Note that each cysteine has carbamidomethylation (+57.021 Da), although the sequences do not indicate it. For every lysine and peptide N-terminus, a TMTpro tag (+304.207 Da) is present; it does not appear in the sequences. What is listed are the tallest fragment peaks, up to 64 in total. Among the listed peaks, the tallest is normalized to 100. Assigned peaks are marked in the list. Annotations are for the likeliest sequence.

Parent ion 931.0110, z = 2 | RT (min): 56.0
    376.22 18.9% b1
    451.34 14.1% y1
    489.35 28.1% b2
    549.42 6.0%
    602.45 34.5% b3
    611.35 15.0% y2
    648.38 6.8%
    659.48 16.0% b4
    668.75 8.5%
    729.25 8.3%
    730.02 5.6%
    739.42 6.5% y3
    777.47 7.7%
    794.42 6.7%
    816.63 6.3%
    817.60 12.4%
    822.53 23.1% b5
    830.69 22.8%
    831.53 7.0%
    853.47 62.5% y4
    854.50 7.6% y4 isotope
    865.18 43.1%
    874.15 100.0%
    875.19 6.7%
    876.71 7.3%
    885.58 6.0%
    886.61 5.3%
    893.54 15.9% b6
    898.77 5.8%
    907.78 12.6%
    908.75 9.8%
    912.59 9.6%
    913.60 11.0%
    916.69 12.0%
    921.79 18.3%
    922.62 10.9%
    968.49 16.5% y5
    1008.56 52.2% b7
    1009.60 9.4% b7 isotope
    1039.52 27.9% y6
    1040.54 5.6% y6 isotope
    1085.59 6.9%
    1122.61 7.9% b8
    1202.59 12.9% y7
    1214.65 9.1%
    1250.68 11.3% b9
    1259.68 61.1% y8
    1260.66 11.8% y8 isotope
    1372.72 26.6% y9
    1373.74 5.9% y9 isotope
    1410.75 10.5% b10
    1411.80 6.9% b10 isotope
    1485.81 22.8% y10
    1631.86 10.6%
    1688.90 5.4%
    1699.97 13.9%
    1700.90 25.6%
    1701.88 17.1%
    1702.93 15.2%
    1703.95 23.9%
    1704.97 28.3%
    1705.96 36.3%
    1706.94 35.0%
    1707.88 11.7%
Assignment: ALLGYADNQCK
How sure: 99%
Modified residues: only the fixed ones
Molecular formula: C69[13C]14H135N17[15N]4O24S
Mass error: +0.7 ppm
Cleavages seen: 10 of 10
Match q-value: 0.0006
Protein's organism: Homo sapiens
Observed mass: 1860.007 Da
Order taken from the database: none

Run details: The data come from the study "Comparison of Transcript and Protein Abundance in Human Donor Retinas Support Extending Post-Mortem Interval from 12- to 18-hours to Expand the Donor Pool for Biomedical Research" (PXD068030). Sample from Homo sapiens. Proteins were cut into peptides with trypsin. The fragmentation method was CID, and the measurements were made on Orbitrap Eclipse. Fragment masses are of low resolution, good to about 0.5 m/z.